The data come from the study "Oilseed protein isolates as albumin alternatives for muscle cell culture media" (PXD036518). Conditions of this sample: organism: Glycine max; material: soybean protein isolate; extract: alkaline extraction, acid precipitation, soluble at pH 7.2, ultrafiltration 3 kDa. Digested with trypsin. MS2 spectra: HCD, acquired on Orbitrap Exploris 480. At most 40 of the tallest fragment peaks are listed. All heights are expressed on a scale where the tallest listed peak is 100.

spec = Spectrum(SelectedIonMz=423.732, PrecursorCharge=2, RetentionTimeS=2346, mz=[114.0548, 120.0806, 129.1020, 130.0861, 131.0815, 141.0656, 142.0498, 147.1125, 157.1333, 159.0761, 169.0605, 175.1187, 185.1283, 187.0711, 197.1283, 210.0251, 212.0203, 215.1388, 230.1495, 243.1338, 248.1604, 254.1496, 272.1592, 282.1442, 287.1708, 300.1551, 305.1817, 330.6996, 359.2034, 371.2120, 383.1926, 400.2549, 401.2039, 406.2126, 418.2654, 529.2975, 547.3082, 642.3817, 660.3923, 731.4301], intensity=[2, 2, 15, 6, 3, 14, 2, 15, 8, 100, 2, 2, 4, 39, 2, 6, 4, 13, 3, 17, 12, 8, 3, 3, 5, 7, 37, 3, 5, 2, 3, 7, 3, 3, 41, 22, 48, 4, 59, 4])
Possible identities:
- DALEIGTK - 99%
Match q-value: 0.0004 | Stretches of unproven order: none
Annotation: 159.0761 is a2, 660.3923 is y6, 547.3082 is y5, 418.2654 is y4, 187.0711 is b2, 305.1817 is y3, 529.2975 is y5-H2O, 243.1338 is int(LE), 147.1125 is y1, 129.1020 is y1-H2O, 215.1388 is int(LE-CO), 248.1604 is y2, 157.1333 is int(AL-CO), 300.1551 is b3, 400.2549 is y4-H2O, 130.0861 is y1-NH3, 287.1708 is y3-H2O, 642.3817 is y6-H2O, 731.4301 is y7, 185.1283 is int(AL), 330.6996 is y6(2+), 272.1592 is a3, 282.1442 is b3-H2O, 230.1495 is y2-H2O, 401.2039 is int(EIGT), 169.0605 is b2-H2O